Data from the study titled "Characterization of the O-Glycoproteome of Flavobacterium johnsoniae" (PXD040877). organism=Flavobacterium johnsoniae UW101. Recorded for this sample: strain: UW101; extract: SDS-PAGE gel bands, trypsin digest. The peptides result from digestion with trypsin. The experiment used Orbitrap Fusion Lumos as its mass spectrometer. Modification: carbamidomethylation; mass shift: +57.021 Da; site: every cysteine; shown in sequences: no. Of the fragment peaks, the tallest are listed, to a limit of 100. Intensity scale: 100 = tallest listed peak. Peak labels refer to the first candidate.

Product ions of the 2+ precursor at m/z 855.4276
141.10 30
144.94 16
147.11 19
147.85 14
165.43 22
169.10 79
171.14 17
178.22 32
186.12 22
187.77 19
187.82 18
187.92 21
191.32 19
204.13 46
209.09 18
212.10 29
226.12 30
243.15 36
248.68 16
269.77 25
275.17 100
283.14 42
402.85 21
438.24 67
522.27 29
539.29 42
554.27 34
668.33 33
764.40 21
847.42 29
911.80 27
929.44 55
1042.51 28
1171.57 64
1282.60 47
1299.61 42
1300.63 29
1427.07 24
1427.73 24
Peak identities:
mz,ion
147.11,y1
204.13,y2
275.17,y3
438.24,y4
929.44,y8
1042.51,y9
1171.57,y10
1299.61,y11
1427.73,y12
169.10,b2
283.14,b3
539.29,b5
668.33,b6
186.12,y2-H2O
1282.60,y11-NH3
522.27,b5-NH3
764.40,b7-NH3
554.27,b10-H2O 2+
141.10,a2
243.15,internal NK
Rank 1: [Delta:H(2)C(2)]-AANKQEIENTFYAGK (fairly high)
Modifications: an acetaldehyde adduct on the N-terminus; Calculated mass: 1708.8420 Da; Precursor error: -0.8 ppm; Backbone bonds with an ion: 10 of 14; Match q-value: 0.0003; Source protein: YD repeat protein (Fjoh_0606, A5FMC0); Protein positions: 2114-2128; Protein's organism: Flavobacterium johnsoniae; Neutral mass: 1708.841 Da; Order not fixed by the main ion series: A1-A2, E8-F11